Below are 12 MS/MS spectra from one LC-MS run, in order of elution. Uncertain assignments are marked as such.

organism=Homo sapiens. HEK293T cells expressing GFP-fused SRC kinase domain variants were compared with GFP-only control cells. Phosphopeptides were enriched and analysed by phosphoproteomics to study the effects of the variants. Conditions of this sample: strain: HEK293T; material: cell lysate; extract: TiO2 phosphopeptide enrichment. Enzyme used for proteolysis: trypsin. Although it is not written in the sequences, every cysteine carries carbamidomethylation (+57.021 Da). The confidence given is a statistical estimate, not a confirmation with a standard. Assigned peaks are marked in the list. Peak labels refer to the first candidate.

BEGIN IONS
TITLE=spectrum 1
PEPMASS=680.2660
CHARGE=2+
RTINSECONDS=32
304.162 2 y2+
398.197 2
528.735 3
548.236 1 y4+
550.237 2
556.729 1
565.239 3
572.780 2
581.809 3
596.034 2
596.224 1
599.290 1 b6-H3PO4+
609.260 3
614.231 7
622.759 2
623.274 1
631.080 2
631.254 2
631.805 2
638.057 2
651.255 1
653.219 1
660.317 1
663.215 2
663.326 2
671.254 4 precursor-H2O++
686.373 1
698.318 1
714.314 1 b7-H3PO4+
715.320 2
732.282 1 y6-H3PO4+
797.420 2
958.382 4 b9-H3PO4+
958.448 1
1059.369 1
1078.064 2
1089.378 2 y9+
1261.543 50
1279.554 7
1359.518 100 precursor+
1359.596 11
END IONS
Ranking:
* RNTSAS[Phospho]DEDER | 0.75
* RNTS[Phospho]ASDEDER | 0.10
Too few site-determining ions to place the modification firmly.
Protein match: Leucine-rich repeat flightless-interacting protein 1 (LRRFIP1, Q32MZ4)

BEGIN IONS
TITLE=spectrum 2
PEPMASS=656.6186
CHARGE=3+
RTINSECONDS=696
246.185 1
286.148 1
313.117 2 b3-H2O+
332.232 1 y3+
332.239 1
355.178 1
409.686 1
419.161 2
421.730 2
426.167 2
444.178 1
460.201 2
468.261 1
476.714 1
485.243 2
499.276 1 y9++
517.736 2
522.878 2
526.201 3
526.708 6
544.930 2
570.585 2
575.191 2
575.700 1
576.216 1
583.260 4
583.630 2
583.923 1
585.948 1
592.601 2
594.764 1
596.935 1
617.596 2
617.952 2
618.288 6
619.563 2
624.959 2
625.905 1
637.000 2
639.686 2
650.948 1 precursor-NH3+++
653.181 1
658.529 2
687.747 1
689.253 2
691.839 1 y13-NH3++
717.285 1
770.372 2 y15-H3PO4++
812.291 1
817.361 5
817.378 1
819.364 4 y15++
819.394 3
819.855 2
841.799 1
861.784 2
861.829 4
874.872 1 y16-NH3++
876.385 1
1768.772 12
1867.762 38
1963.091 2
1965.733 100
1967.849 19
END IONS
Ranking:
* DSQS[Phospho]ASGEERPPEADGKK | 0.35
* DSQSAS[Phospho]GEERPPEADGKK | 0.25
Too few site-determining ions to place the modification firmly.

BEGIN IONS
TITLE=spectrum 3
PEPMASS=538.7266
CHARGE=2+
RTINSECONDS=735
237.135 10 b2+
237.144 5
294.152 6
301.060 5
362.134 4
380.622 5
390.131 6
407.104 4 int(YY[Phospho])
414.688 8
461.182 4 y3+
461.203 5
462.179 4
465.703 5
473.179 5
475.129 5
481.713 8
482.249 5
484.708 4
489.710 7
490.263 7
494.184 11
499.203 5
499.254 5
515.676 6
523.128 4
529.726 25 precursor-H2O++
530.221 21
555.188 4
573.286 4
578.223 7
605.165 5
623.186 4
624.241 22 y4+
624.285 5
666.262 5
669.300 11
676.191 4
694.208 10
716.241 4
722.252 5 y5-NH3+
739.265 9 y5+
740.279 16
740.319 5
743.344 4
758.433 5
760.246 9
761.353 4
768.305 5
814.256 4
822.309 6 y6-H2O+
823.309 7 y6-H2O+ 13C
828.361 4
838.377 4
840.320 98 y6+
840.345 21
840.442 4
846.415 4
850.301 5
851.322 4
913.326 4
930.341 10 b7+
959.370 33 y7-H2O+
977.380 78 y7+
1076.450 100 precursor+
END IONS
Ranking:
* VHTDYY[Phospho]AK | 0.90
* VHTDY[Phospho]YAK | 0.05
Too few site-determining ions to place the modification firmly.
Bonds covered: 6 of 7; Protein match: RNA polymerase II subunit A C-terminal domain phosphatase (CTDP1, Q9Y5B0); Stretches of unproven order: Y6-A7

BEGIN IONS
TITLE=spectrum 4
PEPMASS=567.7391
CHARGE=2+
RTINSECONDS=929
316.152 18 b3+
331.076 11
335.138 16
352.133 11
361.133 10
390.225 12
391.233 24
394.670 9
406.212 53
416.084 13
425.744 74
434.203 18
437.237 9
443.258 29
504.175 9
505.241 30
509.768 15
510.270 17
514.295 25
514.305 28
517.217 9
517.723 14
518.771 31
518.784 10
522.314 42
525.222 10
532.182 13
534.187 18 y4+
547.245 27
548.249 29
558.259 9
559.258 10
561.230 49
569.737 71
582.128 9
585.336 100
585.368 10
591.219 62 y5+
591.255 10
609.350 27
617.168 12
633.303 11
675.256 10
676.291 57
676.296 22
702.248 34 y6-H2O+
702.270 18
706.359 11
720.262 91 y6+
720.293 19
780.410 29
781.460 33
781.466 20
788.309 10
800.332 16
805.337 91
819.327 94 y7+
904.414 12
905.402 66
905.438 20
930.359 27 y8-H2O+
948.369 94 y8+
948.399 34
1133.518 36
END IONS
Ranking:
* SVEVEGY[Phospho]GSK | 0.99
Bonds covered: 5 of 9; Protein match: ATP-dependent RNA helicase DHX30 (DHX30, Q7L2E3); Stretches of unproven order: S1-V2, Y7-K10

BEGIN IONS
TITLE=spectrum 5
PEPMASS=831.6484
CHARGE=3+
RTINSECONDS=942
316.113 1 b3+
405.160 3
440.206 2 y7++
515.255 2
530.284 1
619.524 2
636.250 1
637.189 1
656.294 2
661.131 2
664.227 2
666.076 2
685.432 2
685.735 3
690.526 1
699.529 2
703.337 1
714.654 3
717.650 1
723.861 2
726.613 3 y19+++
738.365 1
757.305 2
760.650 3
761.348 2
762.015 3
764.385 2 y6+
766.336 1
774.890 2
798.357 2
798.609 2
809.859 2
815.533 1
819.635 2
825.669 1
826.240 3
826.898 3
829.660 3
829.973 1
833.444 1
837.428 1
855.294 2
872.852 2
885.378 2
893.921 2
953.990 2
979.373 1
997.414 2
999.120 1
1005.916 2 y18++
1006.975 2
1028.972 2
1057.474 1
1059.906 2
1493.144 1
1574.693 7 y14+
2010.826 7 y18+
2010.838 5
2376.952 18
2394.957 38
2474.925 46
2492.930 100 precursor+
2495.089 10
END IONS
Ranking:
* EGES[Phospho]PTAS[Phospho]PHSSATDDLHHSDR | 0.75
* EGES[Phospho]PT[Phospho]ASPHSSATDDLHHSDR | 0.10
Too few site-determining ions to place the modification firmly.
Protein match: E3 ubiquitin-protein ligase RNF220 (RNF220, Q5VTB9)

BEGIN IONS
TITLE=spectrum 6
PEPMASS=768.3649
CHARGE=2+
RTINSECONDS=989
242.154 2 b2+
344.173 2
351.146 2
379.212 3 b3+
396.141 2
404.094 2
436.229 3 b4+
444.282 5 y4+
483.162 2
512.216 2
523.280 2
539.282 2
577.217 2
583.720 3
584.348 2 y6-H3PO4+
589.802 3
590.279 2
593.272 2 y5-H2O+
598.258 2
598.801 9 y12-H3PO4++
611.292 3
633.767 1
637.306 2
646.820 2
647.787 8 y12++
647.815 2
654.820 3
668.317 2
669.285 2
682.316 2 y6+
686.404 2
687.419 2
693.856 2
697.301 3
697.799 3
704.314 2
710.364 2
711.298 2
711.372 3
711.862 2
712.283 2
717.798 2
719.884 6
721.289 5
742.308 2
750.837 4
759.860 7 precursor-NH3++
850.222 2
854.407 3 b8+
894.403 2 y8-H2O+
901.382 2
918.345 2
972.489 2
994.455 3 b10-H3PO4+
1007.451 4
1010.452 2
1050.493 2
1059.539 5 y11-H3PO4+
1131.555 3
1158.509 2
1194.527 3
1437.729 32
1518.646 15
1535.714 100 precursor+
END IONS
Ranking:
* LQHGSTETAS[Phospho]PSIK | 0.90
Bonds covered: 5 of 13; Protein match: Neuron navigator 1 (NAV1, Q8NEY1); Stretches of unproven order: L1-Q2, S5-T8, A9-S10, P11-K14

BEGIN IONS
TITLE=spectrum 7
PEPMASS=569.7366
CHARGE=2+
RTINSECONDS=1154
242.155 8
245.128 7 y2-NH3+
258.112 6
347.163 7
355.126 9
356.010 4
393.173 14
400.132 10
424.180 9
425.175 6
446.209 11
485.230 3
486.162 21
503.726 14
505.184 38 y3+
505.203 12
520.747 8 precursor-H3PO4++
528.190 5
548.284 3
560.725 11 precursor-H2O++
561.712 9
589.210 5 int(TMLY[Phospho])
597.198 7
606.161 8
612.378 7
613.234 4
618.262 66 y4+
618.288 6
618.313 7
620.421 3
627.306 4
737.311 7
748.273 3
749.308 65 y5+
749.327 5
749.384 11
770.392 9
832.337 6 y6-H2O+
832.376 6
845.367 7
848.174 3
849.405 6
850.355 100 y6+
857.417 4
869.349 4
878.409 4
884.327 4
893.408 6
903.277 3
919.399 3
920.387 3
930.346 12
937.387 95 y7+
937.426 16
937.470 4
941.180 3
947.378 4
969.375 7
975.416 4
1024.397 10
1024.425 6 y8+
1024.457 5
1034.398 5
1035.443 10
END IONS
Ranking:
* NSSTMLY[Phospho]SR | 0.99
Bonds covered: 6 of 8; Protein match: Rho guanine nucleotide exchange factor 26 (ARHGEF26, Q96DR7); Stretches of unproven order: Y7-R9

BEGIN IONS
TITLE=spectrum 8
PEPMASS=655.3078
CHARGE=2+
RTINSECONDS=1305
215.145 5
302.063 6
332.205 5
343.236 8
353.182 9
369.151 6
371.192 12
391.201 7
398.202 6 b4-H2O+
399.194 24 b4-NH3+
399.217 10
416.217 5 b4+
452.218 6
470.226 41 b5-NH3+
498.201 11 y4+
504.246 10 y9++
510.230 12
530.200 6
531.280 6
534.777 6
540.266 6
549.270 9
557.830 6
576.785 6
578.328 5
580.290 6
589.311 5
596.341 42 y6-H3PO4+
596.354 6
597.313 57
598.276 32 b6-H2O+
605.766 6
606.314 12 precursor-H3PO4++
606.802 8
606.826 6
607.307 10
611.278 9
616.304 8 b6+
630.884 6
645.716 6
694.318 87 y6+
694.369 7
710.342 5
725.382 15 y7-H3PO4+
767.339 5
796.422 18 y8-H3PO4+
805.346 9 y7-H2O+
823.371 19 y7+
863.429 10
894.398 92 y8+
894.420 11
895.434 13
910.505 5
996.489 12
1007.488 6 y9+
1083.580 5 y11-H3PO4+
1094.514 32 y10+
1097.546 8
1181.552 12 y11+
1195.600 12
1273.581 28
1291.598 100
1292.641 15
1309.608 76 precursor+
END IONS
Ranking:
* QSSLAEPVS[Phospho]PSK | 0.55
* QSSLAEPVSPS[Phospho]K | 0.45
Too few site-determining ions to place the modification firmly.
Protein match: A-kinase anchor protein 10, mitochondrial (AKAP10, O43572)

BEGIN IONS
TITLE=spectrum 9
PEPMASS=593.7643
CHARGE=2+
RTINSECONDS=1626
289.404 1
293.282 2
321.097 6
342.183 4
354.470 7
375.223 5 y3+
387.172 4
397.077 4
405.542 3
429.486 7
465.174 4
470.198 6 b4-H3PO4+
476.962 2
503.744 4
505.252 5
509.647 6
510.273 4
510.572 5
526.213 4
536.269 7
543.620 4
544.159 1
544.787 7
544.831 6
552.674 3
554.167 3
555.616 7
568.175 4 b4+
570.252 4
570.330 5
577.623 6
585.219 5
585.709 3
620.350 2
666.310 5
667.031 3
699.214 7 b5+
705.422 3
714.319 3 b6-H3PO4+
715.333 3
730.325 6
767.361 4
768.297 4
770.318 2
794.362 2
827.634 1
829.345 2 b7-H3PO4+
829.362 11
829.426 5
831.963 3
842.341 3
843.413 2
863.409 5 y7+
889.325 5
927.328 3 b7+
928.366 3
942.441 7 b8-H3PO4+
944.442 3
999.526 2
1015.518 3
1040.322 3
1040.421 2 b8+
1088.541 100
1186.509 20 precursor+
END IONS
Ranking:
* S[Phospho]REDMIDIK | 0.90
Bonds covered: 6 of 8; Protein match: Ras-related protein Rab-6A (RAB6A, P20340); Stretches of unproven order: S1-R2, E3-D4

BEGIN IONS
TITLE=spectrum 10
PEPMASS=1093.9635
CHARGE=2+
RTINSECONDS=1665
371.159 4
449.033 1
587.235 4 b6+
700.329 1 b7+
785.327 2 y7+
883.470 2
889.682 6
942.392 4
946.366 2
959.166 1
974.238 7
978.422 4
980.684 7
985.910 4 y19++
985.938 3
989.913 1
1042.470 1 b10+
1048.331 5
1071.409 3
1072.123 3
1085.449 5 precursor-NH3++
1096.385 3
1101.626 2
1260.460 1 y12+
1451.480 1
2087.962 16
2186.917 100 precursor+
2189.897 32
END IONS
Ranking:
* SEPSGEINIDSSGETVGS[Phospho]GER | 0.55
* SEPSGEINIDSSGET[Phospho]VGSGER | 0.25
Too few site-determining ions to place the modification firmly.

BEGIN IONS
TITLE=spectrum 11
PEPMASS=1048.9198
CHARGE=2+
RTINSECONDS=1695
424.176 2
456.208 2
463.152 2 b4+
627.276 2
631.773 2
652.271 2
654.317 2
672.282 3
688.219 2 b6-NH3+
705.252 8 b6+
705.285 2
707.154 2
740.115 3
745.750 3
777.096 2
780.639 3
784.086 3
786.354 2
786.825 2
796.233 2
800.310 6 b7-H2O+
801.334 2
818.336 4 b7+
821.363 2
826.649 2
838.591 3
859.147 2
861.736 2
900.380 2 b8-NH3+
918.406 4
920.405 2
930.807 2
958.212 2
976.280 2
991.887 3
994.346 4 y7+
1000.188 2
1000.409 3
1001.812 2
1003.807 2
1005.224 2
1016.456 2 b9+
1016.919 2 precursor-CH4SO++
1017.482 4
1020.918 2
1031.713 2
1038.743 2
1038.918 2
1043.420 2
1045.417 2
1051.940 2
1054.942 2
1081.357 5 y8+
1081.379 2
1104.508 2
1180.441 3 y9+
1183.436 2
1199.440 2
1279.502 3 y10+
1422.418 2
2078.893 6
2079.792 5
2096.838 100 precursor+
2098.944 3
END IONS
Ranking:
* TDMDNQIVVSDY[Phospho]AQM[Oxidation]DR | 0.90
Bonds covered: 6 of 16; Protein match: T-complex protein 1 subunit delta (CCT4, P50991); Stretches of unproven order: T1-D4, N5-Q6, D11-R17

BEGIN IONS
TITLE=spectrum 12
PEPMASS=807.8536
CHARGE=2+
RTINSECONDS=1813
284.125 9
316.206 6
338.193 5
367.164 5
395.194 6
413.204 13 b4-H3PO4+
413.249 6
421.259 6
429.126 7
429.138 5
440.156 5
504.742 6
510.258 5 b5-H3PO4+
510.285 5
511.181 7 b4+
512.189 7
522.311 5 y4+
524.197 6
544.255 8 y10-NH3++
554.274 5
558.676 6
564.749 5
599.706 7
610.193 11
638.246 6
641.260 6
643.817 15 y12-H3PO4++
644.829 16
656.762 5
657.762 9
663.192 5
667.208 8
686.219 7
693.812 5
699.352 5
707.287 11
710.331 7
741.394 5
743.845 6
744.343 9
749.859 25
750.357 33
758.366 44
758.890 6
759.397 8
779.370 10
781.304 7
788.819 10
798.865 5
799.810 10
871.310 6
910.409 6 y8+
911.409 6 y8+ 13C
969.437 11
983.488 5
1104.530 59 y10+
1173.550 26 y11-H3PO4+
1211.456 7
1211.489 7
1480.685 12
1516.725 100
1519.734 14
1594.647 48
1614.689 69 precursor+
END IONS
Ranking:
* ETLS[Phospho]PPGNGCAIYR | 0.90
Bonds covered: 3 of 13; Protein match: BCL-6 corepressor (BCOR, Q6W2J9); Stretches of unproven order: E1-S4, G7-C10, A11-R14